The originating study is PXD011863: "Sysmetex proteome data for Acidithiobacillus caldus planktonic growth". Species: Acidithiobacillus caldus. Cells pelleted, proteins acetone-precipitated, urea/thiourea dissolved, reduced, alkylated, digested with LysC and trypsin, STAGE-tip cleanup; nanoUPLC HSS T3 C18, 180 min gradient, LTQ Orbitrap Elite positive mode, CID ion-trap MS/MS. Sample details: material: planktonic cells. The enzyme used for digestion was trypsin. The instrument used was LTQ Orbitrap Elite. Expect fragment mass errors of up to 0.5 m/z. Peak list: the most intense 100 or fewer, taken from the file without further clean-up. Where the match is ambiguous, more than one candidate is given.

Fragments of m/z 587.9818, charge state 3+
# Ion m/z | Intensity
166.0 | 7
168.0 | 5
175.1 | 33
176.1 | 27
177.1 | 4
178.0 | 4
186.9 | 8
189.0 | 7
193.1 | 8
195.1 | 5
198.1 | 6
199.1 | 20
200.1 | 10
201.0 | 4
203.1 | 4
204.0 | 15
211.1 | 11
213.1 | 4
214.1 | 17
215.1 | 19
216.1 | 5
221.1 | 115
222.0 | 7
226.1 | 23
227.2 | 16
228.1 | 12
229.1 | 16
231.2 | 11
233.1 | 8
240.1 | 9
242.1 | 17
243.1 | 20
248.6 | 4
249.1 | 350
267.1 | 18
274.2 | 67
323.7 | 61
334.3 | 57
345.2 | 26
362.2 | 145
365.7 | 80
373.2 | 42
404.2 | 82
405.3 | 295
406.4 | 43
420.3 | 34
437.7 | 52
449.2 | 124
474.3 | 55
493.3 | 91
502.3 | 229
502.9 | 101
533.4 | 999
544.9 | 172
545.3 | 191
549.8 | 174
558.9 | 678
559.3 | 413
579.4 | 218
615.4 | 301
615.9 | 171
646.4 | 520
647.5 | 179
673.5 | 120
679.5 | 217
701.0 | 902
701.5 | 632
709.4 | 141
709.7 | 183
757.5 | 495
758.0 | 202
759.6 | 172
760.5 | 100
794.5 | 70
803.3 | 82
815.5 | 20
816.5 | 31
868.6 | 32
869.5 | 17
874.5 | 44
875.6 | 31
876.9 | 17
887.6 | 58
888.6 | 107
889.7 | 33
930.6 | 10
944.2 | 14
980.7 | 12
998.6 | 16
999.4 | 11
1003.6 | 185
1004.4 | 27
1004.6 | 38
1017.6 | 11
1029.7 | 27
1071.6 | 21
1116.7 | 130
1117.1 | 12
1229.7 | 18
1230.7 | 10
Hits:
  [Gln->pyro-Glu]-QHISKPAEELLQMVR, probability 0.99
Modifications: cyclisation to pyroglutamate on the N-terminus; Chemical formula: C77H128N22O23S; Calculated mass: 1760.9243 Da; Backbone bonds with an ion: 12 of 14; From protein: Uncharacterized protein (BAE27_06965, A0A1E7YNC0); Taxon: Acidithiobacillus caldus; Observed mass: 1760.924 Da
Fragment matches: 175.1 = y1 | 274.2 = y2 | 405.3 = y3 | 533.4 = y4 | 646.4 = y5 | 323.7 = y5 2+ | 759.6 = y6 | 888.6 = y7 | 1017.6 = y8 | 544.9 = y9 2+ | 701.0 = y12 2+ | 757.5 = y13 2+ | 249.1 = b2 | 362.2 = b3 | 449.2 = b4 | 373.2 = b7 2+ | 874.5 = b8 | 437.7 = b8 2+ | 1003.6 = b9 | 502.3 = b9 2+ | 1116.7 = b10 | 558.9 = b10 2+ | 615.4 = b11 2+ | 679.5 = b12 2+ | 794.5 = b14 2+ | 345.2 = b3-NH3 | 493.3 = b9-H2O 2+ | 549.8 = b10-H2O 2+ | 221.1 = a2 | 334.3 = a3 | 406.4 = y3 iso1 | 647.5 = y5 iso1 | 760.5 = y6 iso1 | 875.6 = b8 iso1 | 889.7 = y7 iso1 | 1004.4 = b9 iso1